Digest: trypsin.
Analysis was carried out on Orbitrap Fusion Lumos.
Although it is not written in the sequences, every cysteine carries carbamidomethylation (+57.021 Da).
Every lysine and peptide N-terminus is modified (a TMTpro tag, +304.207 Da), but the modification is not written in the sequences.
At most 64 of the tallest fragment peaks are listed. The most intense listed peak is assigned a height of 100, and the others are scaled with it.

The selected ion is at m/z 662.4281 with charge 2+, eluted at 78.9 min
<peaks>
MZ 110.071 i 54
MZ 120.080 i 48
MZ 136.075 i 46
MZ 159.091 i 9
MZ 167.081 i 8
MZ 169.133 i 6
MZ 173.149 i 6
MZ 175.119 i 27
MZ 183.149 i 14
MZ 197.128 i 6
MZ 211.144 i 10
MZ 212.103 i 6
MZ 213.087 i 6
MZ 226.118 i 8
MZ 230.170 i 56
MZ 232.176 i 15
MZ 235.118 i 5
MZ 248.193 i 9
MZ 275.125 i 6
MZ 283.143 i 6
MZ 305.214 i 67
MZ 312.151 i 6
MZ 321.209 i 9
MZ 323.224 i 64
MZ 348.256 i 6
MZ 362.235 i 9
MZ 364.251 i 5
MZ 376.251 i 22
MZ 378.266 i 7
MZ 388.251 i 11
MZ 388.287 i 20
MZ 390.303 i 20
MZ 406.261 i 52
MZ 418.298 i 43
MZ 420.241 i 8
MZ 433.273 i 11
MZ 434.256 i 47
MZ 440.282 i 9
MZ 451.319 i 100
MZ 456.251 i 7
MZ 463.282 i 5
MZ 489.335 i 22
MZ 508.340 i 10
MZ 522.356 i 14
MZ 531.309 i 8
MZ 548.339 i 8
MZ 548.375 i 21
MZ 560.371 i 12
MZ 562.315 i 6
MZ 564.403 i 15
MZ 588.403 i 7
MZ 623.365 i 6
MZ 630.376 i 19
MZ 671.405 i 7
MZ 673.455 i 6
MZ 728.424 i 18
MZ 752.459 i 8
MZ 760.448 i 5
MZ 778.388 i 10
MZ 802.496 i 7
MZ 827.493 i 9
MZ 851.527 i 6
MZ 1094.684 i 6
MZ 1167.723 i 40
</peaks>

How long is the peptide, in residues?
The peptide has 7 residues.

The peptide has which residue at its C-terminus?
It is lysine (K).

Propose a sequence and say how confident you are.
* IAALEAK (prob. 90%)

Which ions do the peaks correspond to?
y1 451.32, y2 522.36, b1 418.30, b2 489.34, b3 560.37, b4 673.46, b5 802.50, a1 390.30, intact tag 305.21